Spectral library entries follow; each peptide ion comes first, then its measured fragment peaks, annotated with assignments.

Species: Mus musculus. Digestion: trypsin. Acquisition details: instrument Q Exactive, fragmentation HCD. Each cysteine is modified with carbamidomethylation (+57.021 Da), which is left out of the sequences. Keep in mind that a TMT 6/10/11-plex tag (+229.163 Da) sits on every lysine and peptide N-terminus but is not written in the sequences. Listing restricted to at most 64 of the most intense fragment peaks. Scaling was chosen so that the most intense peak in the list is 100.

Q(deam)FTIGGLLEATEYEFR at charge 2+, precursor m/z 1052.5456
102.056 4 imm(E)
106.728 3
112.087 3 imm(R-NH3)
116.615 3
120.081 26 imm(F)
136.076 5 imm(Y)
151.808 3
157.108 5 y(1)-H2O
158.092 15 y(1)-NH3
171.887 3
173.150 3
175.119 30 y(1)
176.160 4
186.153 3
188.160 12
190.097 4
230.171 100 cleaved tag
262.154 3
293.114 3 internal EY
305.160 6 y(2)-NH3
315.259 5
322.188 39 y(2)
331.219 36 a(1)
343.254 4
344.197 3
359.213 64 b(1)
376.277 24
478.287 17 a(2)
506.282 29 b(2)
536.334 3
560.360 12
563.304 10
579.335 15 a(3)
589.316 21 b(3)-H2O
607.328 54 b(3)
614.293 16 y(4)
648.391 3
692.417 10 a(4)
702.401 10 b(4)-H2O
716.470 3
720.414 14 b(4)
777.436 10 b(5)
782.312 3
834.456 25 b(6)
915.421 14 y(7)
916.377 3
919.546 5 a(7)
947.542 23 b(7)
959.544 4
989.345 3
1044.463 6 y(8)
1060.626 4 b(8)
1073.346 3
1157.546 3 y(9)
1327.648 4 y(11)
1384.679 21 y(12)
1474.766 4
1498.771 6
1597.747 3
1598.798 3 y(14)
1745.853 3
1946.920 3
1949.966 5
1952.220 3
Confidence: 0.99

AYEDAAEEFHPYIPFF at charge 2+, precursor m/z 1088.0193
102.056 6 imm(E)
103.055 4
110.072 100 imm(H)
120.081 39 imm(F)
136.076 7 imm(Y)
156.077 3
188.160 2
201.087 6 internal AE
217.134 37 internal PF-CO
230.170 20 cleaved tag
233.129 39 internal PY-CO
235.119 14 internal HP
241.082 3 internal EE-H2O
245.129 23 internal PF
249.160 3
257.139 7 internal FH-CO
259.093 6 internal EE
261.123 29 internal PY
263.114 2
268.108 2
273.213 8 a(1)
285.135 6 internal FH
301.207 17 b(1)
313.155 11 y(2)
346.212 4
352.178 4
376.276 4
380.172 13
390.192 4
398.183 3 internal HPY
410.208 11 y(3)
414.178 4 internal EFH
425.711 4
436.276 3 a(2)
464.271 9 b(2)
490.232 5
555.257 2
565.319 4 a(3)
576.393 3
579.849 3
593.313 9 b(3)
636.356 2
682.819 6
686.894 8
696.817 10 b(10)^2
697.317 12 b(10)^2 isotope
708.340 40 b(4)
728.411 3
728.914 3
745.344 5 b(11)^2
779.378 21 b(5)
812.877 4
813.379 8
822.420 2 a(6)
826.877 3 b(12)^2
827.379 6 b(12)^2 isotope
850.414 26 b(6)
979.458 25 b(7)
1080.506 4 a(8)
1108.500 38 b(8)
1227.568 6 a(9)
1237.555 3 b(9)-H2O
1255.570 25 b(9)
1365.633 3
Confidence: 0.99